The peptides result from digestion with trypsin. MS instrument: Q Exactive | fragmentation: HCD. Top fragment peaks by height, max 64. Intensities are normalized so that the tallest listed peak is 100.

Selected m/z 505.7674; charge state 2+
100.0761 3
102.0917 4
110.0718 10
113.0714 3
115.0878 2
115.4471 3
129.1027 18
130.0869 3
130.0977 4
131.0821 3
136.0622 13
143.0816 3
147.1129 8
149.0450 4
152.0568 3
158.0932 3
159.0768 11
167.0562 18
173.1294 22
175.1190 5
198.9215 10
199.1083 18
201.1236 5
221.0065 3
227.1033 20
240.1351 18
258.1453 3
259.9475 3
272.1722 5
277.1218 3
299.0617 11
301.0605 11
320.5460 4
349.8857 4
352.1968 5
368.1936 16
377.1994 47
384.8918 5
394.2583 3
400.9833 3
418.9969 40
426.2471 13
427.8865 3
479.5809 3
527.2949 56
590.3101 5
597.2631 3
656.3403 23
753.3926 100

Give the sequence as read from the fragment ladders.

The precursor, m/z 505.7674 with charge state 2+, has neutral mass 1009.520 Da.

y ions: C-terminus first, starting mass water plus a proton (19.018):
y1 175.1190: +156.1012 = R
y2 272.1722: +97.0532 = P
y4 426.2471: +154.0749 = possibly G + P
y5 527.2949: +101.0478 = T
y6 656.3403: +129.0454 = E
y7 753.3926: +97.0523 = P
The whole peptide (MH+) lies 257.13 above the last y ion, matching possibly A + W, or E + K, or R + T

b ions in order from the N-terminus, measured from a proton (1.007):
b2 159.0768: +158.0695 = possibly A + S, or G + T
b3 258.1453: +99.0685 = V

Result: [gap 158.0695]VPET[gap 154.0749]PR, incomplete where a mass is shown.

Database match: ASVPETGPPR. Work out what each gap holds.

158.0695: AS, 158.069 by calculation
154.0749: GP, 154.074 by calculation
The peptide's calculated mass is 1009.519 Da.

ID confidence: 99%
Labelled peaks:
753.3926	y7
527.2949	y5
377.1994	y7^2+
656.3403	y6
227.1033	PE internal
199.1083	PE-CO internal
240.1351	b3-H2O
368.1936	y7-H2O^2+
426.2471	y4
159.0768	b2
175.1190	y1
352.1968	y3-NH3
272.1722	y2
158.0932	y1-NH3
131.0821	a2
258.1453	b3